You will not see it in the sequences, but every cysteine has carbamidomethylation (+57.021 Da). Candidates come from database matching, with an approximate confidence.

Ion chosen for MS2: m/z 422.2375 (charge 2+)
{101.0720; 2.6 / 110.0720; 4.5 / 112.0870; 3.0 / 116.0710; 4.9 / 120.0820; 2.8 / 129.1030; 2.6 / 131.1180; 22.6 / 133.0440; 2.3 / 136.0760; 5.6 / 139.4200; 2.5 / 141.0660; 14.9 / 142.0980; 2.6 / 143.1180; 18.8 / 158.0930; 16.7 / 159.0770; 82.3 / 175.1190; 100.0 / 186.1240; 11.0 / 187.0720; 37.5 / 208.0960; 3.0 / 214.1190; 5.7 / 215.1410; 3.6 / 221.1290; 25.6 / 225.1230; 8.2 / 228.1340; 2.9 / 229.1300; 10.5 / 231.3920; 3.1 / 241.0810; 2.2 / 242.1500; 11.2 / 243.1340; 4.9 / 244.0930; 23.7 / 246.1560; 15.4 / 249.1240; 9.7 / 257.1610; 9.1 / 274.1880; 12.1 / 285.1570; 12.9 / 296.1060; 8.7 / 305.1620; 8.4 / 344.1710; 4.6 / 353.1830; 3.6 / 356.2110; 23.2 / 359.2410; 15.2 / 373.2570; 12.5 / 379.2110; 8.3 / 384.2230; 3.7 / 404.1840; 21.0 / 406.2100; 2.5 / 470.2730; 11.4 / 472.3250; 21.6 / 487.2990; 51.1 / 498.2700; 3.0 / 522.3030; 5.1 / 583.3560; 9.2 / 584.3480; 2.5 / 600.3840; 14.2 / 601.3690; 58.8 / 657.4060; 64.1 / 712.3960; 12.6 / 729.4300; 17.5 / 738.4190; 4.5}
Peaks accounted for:
112.0870: imm R-NH3
158.0930: y1-NH3
159.0770: a2
175.1190: y1
186.1240: int. NV-CO
187.0720: b2
214.1190: int. NV
228.1340: int. LN
242.1500: int. AGL
244.0930: b3
257.1610: y2-NH3
274.1880: y2
285.1570: int. GLN
356.2110: y7-NH3++
373.2570: y3
384.2230: int. GLNV
470.2730: y4-NH3
487.2990: y4
583.3560: y5-NH3
600.3840: y5
657.4060: y6
Assignment: DAGLNVVR (prob. 99%)
Elemental formula: C35H62N12O12 | Calculated mass: 842.4610 Da | Mass error: -0.7 ppm | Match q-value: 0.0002 | Source protein: Pyruvate kinase (ace-8, Q7RVA8) | Location: 55-62 | Protein's organism: Neurospora crassa

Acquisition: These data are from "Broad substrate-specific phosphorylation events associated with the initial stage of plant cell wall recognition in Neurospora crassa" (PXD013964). Sample source (organism): Neurospora crassa. Experimental condition: strain: FGSC 2489; genotype: wild type; medium: Vogel's salts, pre-grown on 2% sucrose; treatment: D-xylose; dose: 2 mM; time: 2 minute. Proteins were cut into peptides with trypsin. Spectra were acquired on Q Exactive.